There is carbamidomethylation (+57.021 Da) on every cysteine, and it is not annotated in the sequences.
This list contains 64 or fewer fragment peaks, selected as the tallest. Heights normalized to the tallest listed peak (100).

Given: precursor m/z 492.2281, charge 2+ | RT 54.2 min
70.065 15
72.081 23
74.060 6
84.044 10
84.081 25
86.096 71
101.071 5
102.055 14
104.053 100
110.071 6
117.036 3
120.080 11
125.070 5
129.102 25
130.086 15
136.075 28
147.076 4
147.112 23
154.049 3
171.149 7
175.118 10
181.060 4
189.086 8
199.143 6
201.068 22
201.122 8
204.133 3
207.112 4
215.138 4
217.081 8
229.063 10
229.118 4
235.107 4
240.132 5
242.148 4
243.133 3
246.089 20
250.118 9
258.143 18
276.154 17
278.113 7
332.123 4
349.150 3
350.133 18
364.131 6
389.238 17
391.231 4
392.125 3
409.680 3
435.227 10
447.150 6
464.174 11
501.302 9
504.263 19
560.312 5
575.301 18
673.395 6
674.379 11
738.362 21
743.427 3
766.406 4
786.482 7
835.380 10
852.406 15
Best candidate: MNYADIEK, 0.99
PTMs: none; Chemical formula: C42H66N10O15S; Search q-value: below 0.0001; Organism: Mytilus edulis; Precursor neutral mass: 982.442 Da
Fragment annotation:
| m/z | ion |
|---|---|
| 84.044 | imm. E-H2O |
| 84.081 | imm. K-NH3 |
| 86.096 | imm. L/I |
| 102.055 | imm. E |
| 104.053 | imm. M |
| 129.102 | y(1)-H2O |
| 130.086 | y(1)-NH3 |
| 136.075 | imm. Y |
| 147.112 | y(1) |
| 201.122 | int DI-CO |
| 207.112 | int YA-CO |
| 215.138 | int IE-CO |
| 229.063 | b(2)-NH3 |
| 229.118 | int DI |
| 235.107 | int YA |
| 243.133 | int IE |
| 246.089 | b(2) |
| 250.118 | int NY-CO |
| 258.143 | y(2)-H2O |
| 276.154 | y(2) |
| 278.113 | int NY |
| 349.150 | int NYA |
| 350.133 | int YAD |
| 389.238 | y(3) |
| 392.125 | b(3)-NH3 |
| 464.174 | int NYAD |
| 504.263 | y(4) |
| 575.301 | y(5) |
| 738.362 | y(6) |
| 835.380 | y(7)-NH3 |
| 852.406 | y(7) |

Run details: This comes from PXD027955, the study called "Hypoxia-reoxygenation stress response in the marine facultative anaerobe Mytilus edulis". The material is from Mytilus edulis. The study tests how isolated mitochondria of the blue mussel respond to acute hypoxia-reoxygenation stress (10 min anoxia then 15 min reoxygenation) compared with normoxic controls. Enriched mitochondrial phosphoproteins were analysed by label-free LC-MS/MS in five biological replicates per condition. Proteins were subjected to digestion with trypsin. Spectra were acquired on Q Exactive.